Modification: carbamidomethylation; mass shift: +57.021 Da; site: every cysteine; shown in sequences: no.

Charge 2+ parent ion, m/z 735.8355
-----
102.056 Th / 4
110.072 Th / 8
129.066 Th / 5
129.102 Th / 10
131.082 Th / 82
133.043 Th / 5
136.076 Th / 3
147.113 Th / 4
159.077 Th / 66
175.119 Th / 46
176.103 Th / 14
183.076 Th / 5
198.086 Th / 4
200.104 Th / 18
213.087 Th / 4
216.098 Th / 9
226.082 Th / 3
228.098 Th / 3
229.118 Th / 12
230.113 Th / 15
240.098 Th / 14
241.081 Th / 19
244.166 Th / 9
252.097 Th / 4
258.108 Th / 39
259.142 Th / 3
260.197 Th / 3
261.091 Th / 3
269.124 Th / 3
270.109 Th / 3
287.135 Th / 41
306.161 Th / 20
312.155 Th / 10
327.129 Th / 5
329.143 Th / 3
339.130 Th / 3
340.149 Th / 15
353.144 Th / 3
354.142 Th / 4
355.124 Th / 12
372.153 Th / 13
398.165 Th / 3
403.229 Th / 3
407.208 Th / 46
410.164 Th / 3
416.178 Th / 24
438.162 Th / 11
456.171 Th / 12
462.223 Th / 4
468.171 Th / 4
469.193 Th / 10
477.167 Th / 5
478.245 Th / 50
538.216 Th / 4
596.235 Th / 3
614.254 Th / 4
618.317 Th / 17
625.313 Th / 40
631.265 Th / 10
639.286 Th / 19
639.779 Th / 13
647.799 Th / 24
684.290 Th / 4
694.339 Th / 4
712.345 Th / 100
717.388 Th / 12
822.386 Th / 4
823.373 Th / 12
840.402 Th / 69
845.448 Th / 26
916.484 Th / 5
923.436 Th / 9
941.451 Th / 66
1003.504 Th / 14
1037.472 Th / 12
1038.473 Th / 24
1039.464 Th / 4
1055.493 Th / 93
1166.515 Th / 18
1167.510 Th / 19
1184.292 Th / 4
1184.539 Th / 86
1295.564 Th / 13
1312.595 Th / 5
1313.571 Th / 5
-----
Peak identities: 175.119 (y1 +R), 306.161 (y2 +M), 407.208 (y3 +T), 478.245 (y4 +A), 625.313 (y5 +F), 712.345 (y6 +S), 840.402 (y7 +Q), 941.451 (y8 +T), 1055.493 (y9 +N), 1184.539 (y10 +E), 1312.595 (y11 +Q), 159.077 (b2 +SA), 287.135 (b3 +Q), 416.178 (b4 +E), 631.265 (b6 +NT), 694.339 (y6-H2O), 822.386 (y7-H2O), 823.373 (y7-NH3), 923.436 (y8-H2O), 462.223 (y8-H2O^2+), 1038.473 (y9-NH3), 1167.510 (y10-NH3), 1295.564 (y11-NH3), 647.799 (y11-H2O^2+), 269.124 (b3-H2O), 270.109 (b3-NH3), 398.165 (b4-H2O), 131.082 (a2), 259.142 (a3), 198.086 (internal-NT-H2O), 200.104 (internal-AQ), 216.098 (internal-NT), 230.113 (internal-TQ), 240.098 (internal-QE-H2O), 258.108 (internal-QE), 329.143 (internal-AQE), 354.142 (internal-QEN-H2O), 372.153 (internal-QEN), 102.056 (imm E)
Candidates:
1) SAQENTQSFATMR [confident]
Chemical formula: C59H95N19O23S
Monoisotopic mass: 1469.6569 Da
Error: -0.3 ppm
Intensity explained: 75%
Bonds covered: 11 of 12
Protein match: TIGR04551 family protein (MXAN_5931, Q1CZV5)
Location: 205-217
Measured neutral mass: 1469.656 Da
Stretches of unproven order: S1-A2

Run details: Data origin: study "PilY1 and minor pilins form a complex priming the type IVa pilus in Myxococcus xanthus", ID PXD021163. This one is from Myxococcus xanthus DK 1622. Sample details: strain: DK1622 derivative. Protein digestion was performed with trypsin. Spectra from Q Exactive.